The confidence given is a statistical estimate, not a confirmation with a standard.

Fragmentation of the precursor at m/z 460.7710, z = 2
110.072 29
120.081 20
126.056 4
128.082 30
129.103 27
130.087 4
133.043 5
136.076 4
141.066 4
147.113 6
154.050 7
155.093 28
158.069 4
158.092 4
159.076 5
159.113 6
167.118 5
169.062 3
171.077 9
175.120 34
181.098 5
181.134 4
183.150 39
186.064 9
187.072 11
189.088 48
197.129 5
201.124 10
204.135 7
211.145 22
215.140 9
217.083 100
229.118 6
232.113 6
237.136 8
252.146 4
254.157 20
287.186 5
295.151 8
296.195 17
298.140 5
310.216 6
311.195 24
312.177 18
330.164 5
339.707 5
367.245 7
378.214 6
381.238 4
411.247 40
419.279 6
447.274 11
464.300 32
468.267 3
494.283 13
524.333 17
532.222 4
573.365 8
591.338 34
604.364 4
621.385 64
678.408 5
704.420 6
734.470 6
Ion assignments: [(175.120, "y1 +R"), (312.177, "y2 +H"), (411.247, "y3 +V"), (524.333, "y4 +I"), (621.385, "y5 +P"), (311.195, "y5(2+)"), (734.470, "y6 +L"), (187.072, "b1 +(+57.02)-E"), (158.092, "y1-NH3"), (295.151, "y2-NH3"), (254.157, "y4-NH3(2+)"), (604.364, "y5-NH3"), (159.076, "a1"), (310.216, "int(PIV)"), (447.274, "int(PIVH)"), (110.072, "imm(H)")]
Top candidate: (+57.02)-ELPIVHR - 90%
Formula: C41H69N13O11
Theoretical neutral mass: 919.5240 Da
Share of listed intensity explained: 33%
Backbone bonds with an ion: 6 of 6
Observed mass: 919.527 Da
Order not fixed by the main ion series: none

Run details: The sample derives from Homo sapiens. Cleavage enzyme: trypsin. Fragmentation was carried out by HCD, with Q Exactive as the instrument.